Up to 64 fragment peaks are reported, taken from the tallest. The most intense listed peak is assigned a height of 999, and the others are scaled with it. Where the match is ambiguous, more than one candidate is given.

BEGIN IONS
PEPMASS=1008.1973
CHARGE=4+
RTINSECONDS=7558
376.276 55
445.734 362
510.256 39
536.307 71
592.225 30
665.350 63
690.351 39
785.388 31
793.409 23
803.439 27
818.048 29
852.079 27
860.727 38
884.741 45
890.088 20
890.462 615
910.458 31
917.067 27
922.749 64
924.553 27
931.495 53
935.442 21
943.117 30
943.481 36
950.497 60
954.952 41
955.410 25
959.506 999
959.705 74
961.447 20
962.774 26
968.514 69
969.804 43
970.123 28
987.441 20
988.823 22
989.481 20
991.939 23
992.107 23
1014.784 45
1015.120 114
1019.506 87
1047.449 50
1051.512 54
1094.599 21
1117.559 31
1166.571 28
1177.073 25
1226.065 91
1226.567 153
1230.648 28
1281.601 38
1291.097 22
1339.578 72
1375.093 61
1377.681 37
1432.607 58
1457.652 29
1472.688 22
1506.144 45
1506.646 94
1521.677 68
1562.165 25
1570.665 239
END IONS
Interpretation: (tmt)-ETTEIQGEIM(ox)GET(ph)K(tmt)S(ph)S(ph)IEADFEPQEC(cam)K(tmt)
Estimated probability: 90%
Alternatives: -
Mods: a TMT 6/10/11-plex tag on the N-terminus, oxidation on M10, phosphorylation on T13, a TMT 6/10/11-plex tag on K14, phosphorylation on S15, phosphorylation on S16, carbamidomethylation on C26 and a TMT 6/10/11-plex tag on K27 | Elemental formula: C152[13C]12H267N35[15N]3O68P3S2 | Calculated monoisotopic mass: 4028.7571 Da | Error: +0.7 ppm | Source protein: Coronin (PF3D7_1251200, Q8I4S2) | Species: Plasmodium falciparum | Neutral mass: 4028.760 Da
Fragment annotation: y1 (376.276) | y2 (536.307) | y3 (665.350) | y4 (793.409) | y5 (890.462) | y5^2 (445.734) | y6 (1019.506) | y6^2 (510.256) | y7 (1166.571) | y8 (1281.601) | b4 (690.351) | b5 (803.439) | b6 (931.495) | b8 (1117.559) | b9 (1230.648) | b10 (1377.681) | b14^2 (1051.512) | b18^2 (1339.578) | b19^2 (1375.093) | b20^2 (1432.607) | b21^2 (1506.144) | b22^2 (1570.665) | b17-H3PO4^2 (1226.065) | b22-H3PO4^2 (1521.677) | b17-H3PO4^2 isotope (1226.567) | b21^2 isotope (1506.646)

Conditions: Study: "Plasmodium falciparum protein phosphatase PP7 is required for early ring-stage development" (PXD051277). Species sampled: Plasmodium falciparum 3D7. The sample: strain: 3D7 DiCre PP7-HA:loxP; material: schizonts (saponin-lysed parasite pellet); medium: RPMI 1640 with Albumax II in human erythrocytes; extract: SMOAC phosphopeptide enrichment, basic reversed-phase fractionation; tmt channels: vehicle (DMSO) vs rapamycin-induced PP7 disruption, 5 each; fraction: fraction 4. Protease for the digest: trypsin. Fragment spectra were generated by CID and measured on Orbitrap Eclipse.